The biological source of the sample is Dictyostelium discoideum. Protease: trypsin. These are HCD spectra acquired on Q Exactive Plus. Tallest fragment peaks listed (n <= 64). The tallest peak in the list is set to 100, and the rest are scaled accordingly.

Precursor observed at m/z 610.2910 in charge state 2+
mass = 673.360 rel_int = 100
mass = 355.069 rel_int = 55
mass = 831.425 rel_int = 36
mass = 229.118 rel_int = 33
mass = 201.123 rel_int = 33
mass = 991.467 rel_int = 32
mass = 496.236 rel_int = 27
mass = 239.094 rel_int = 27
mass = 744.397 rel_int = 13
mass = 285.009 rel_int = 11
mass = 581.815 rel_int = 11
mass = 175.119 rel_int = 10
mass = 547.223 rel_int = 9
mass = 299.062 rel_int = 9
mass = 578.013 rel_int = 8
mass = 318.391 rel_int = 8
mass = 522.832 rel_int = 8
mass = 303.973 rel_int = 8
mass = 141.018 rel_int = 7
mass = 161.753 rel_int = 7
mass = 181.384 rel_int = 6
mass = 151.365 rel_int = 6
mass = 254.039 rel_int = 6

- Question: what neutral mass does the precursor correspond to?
  The m/z less the proton mass (1.00728), all multiplied by 2, is 1218.567 Da.

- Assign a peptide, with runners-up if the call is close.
  VEC(+57.02)SAPQTTAR (prob. 0.99)

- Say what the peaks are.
  y1 175.119, a2 201.123, b2 229.118, y9 2+ 496.236, b5 547.223, y6 673.360, y7 744.397, y8 831.425, y9 991.467

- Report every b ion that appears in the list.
  b2 and b5.

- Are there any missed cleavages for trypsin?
  Zero.